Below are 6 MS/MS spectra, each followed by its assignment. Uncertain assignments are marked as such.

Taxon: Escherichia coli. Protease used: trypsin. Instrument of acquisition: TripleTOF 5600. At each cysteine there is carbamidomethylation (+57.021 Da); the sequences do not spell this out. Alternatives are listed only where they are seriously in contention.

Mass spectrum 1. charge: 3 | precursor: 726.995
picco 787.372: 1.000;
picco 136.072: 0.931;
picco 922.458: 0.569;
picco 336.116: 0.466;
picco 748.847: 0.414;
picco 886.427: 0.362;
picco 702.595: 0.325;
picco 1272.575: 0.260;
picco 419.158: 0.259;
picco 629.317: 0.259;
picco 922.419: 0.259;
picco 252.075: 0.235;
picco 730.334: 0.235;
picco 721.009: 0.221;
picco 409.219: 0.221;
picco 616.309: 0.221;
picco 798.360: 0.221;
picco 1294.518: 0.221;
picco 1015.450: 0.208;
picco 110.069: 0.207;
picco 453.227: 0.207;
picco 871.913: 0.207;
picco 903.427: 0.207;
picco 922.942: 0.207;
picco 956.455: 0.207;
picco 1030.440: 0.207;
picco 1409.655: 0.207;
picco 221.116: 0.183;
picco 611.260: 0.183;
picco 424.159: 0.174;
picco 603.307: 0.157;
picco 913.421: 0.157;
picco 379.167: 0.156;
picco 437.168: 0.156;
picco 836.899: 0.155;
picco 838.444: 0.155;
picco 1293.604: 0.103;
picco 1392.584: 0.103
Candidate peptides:
  DGYTFVSHQ(+0.98)QEVGTGYFDK, 55%
  DGYTFVSHQQ(+0.98)EVGTGYFDK, 40%
Positional isomers that this scan does not fully resolve.
Protein's organism: Escherichia coli
Peak labels (best match): 110.069 -> imm(H), 336.116 -> b3+, 419.158 -> b4-H2O+, 437.168 -> b4+, 730.334 -> y6+, 748.847 -> y13++, 787.372 -> y7+, 798.360 -> y14++, 871.913 -> y15++, 886.427 -> y8+, 913.421 -> y16-H2O++, 922.419 -> y16++, 1272.575 -> y11+, 1392.584 -> b12+, 1409.655 -> y12+

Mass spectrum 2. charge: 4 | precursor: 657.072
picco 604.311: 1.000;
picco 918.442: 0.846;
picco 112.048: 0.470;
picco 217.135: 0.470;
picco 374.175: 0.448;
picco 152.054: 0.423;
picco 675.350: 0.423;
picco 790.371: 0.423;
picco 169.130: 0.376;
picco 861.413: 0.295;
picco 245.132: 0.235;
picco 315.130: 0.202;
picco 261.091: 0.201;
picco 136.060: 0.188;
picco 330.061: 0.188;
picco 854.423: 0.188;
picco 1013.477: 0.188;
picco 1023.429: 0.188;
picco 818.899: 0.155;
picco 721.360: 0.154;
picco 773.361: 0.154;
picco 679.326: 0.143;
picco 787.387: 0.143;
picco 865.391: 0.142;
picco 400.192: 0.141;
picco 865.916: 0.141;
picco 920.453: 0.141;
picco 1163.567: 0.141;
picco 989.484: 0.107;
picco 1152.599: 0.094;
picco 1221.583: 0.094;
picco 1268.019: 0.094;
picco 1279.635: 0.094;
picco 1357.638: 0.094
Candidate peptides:
  LMEIAQ(+0.98)QQHAQQQTAGADASANNAK, 20%
  LMEIAQQQ(+0.98)HAQQQTAGADASANNAK, 15%
  LMEIAQQ(+0.98)QHAQQQTAGADASANNAK, 15%
  LMEIAQQQHAQ(+0.98)QQTAGADASANNAK, 15%
Positional isomers that this scan does not fully resolve.
Peak labels (best match): 217.135 -> a2+, 245.132 -> b2+, 261.091 -> ME internal, 374.175 -> b3+, 604.311 -> y6+, 675.350 -> y7+, 773.361 -> y16++, 790.371 -> y8+, 818.899 -> b14++, 854.423 -> b15++, 861.413 -> y9+, 918.442 -> y10+, 989.484 -> y11+, 1279.635 -> b11+

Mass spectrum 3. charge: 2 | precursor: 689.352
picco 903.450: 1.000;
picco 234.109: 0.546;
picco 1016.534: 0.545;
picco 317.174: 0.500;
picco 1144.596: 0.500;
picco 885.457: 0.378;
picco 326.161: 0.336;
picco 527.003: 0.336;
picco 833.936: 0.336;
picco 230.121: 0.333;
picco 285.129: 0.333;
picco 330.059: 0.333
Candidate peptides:
  DVFVHFSAIQTN, 65%
Peak labels: 234.109 -> y2+, 903.450 -> b8+, 1016.534 -> b9+, 1144.596 -> b10+

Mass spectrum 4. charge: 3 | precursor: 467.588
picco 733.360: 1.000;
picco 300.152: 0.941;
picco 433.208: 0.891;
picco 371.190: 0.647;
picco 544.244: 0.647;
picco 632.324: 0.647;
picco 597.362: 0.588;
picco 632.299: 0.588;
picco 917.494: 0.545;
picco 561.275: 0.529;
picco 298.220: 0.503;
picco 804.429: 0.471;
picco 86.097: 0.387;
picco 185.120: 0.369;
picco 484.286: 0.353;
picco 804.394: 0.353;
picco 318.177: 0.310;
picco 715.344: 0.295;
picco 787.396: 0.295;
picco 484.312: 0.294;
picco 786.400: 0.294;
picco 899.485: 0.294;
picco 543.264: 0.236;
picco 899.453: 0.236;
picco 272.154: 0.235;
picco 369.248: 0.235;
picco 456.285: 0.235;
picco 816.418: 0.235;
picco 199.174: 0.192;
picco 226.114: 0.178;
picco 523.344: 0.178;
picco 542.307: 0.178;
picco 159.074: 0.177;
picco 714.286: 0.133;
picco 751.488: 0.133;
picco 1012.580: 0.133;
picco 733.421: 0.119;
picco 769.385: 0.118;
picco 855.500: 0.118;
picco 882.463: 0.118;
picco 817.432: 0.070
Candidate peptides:
  ADIAIIATAQN(+0.98)GNK, 98%
Mods: deamidation on N11
Bonds covered: 8 of 13
Protein's organism: Escherichia coli
Stretches of unproven order: A1-I3, A9-Q10, G12-K14
Peak labels: 86.097 -> imm(L/I), 159.074 -> a2+, 300.152 -> b3+, 318.177 -> y3+, 369.248 -> AIIA internal, 371.190 -> b4+, 433.208 -> y4+, 456.285 -> a5+, 484.286 -> b5+, 544.244 -> y5-NH3+, 597.362 -> b6+, 632.299 -> y6+, 715.344 -> y7-H2O+, 733.360 -> y7+, 804.394 -> y8+, 899.453 -> y9-H2O+

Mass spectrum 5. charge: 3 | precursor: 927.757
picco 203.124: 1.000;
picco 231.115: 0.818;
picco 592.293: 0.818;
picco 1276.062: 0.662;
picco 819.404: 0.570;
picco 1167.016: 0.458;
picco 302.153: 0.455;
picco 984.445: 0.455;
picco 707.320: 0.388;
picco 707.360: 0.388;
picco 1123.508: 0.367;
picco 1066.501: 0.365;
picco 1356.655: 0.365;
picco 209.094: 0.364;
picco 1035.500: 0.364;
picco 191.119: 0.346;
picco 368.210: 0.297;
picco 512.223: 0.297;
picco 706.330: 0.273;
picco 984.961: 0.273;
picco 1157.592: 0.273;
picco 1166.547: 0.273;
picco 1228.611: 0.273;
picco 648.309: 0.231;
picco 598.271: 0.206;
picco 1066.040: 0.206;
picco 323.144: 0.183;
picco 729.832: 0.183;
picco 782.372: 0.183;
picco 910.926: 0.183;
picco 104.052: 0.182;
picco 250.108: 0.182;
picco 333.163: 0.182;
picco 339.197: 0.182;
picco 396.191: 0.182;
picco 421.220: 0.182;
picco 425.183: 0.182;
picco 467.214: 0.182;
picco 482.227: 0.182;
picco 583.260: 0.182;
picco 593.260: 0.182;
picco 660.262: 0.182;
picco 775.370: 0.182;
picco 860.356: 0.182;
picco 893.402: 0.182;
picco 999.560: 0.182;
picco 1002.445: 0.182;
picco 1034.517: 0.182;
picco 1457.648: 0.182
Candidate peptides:
  MVAFSN(+0.98)YFFDTTQGHSQINGCTVR, 80%
Peak labels: 104.052 -> imm(M), 203.124 -> a2+, 231.115 -> b2+, 302.153 -> b3+, 323.144 -> QGH internal, 592.293 -> y5+, 706.330 -> y6+, 819.404 -> y7+, 910.926 -> y16++, 984.445 -> y17++, 1034.517 -> y9+, 1123.508 -> y19++, 1167.016 -> y20++, 1276.062 -> y22++, 1356.655 -> y12+

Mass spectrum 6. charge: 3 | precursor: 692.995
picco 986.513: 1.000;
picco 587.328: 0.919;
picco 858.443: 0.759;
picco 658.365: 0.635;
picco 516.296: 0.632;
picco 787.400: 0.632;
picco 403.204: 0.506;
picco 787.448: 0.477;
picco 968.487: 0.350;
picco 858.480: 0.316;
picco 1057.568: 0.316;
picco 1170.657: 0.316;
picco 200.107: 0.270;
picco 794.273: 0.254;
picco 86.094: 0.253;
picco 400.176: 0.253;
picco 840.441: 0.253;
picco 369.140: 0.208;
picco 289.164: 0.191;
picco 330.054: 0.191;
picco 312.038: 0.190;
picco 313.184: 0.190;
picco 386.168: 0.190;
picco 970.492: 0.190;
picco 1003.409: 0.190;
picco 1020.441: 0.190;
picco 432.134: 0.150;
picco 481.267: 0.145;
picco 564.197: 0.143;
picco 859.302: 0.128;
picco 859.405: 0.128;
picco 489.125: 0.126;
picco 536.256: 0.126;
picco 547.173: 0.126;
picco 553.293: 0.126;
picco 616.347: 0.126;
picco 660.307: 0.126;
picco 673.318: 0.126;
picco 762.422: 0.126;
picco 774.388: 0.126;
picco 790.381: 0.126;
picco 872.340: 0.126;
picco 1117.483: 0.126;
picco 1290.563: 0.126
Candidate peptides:
  DDSNGW(+3.99)DLLAQAEAALNNR, 80%
Peak labels: 86.094 -> imm(L/I), 289.164 -> y2+, 403.204 -> y3+, 432.134 -> b4+, 516.296 -> y4+, 587.328 -> y5+, 658.365 -> y6+, 787.400 -> y7+, 794.273 -> b7+, 840.441 -> y8-H2O+, 858.443 -> y8+, 968.487 -> y9-H2O+, 986.513 -> y9+, 1003.409 -> b9-NH3+, 1020.441 -> b9+, 1290.563 -> b12+